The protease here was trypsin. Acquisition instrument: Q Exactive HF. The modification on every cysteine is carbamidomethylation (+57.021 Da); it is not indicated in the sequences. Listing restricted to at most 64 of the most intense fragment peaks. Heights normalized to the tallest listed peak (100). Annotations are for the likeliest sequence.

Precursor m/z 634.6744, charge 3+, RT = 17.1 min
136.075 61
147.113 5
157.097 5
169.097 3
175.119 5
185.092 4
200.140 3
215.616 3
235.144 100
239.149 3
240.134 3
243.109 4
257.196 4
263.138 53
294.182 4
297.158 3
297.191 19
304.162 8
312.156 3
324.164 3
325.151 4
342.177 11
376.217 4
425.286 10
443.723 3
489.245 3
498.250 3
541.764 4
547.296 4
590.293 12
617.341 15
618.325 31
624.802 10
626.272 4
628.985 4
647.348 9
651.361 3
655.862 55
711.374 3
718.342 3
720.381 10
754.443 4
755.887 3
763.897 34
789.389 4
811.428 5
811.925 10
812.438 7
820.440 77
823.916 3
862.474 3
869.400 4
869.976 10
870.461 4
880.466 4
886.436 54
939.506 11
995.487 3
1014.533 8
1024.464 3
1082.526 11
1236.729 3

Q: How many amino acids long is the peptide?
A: Its length is 17 residues.

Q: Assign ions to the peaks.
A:
136.08  Y immonium
147.11  y1
169.10  internal PA
200.14  internal AK
235.14  a2
243.11  internal QN
257.20  internal KK
263.14  b2
297.19  internal PAK
425.29  internal PAKK
443.72  y8++
547.30  y15+++
647.35  y12-NH3++
655.86  y12++
711.37  y13-H2O++
718.34  y6
720.38  y13++
763.90  y14++
789.39  y7
811.43  y15-H2O++
811.93  y15-NH3++
820.44  y15++
869.98  y16++
886.44  y8
1014.53  y9

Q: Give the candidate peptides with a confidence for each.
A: YVLSEPAKKPASQQNNK - confident